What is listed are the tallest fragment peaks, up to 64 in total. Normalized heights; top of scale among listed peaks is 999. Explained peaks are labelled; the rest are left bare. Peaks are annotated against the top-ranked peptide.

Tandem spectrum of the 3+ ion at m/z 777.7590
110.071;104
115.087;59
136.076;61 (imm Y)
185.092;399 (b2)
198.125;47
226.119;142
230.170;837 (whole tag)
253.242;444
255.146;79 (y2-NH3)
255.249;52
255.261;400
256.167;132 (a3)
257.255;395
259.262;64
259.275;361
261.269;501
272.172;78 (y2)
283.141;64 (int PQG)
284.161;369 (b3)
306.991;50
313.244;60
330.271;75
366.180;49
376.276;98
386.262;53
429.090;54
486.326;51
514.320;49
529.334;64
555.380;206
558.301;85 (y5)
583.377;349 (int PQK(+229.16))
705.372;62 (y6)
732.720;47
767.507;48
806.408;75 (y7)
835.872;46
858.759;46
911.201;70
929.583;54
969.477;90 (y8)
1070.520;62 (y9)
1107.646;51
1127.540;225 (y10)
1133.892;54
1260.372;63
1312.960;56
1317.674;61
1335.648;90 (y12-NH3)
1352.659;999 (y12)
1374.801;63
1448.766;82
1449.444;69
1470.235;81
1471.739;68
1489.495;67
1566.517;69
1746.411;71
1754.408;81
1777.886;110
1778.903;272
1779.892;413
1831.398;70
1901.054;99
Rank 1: (+42.01)-AAVLPQK(+229.16)PQGTYTFASQPR
How sure: 99%
Runners-up: none in contention
Elemental formula: C103[13C]4H168N27[15N]O30; Mass error: -1.5 ppm; Explained intensity: 42%; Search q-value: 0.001; From protein: Radial spoke 3 protein (MGAL_10B012158, A0A8B6HJ18); Species: Mytilus galloprovincialis; Order not shown by the fragments: A1-A2, L4-K7, P8-Q9, A15-Q17, P18-R19

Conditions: Sample from Mytilus galloprovincialis. Digestion of the proteins employed trypsin. Instrument = LTQ Orbitrap Elite.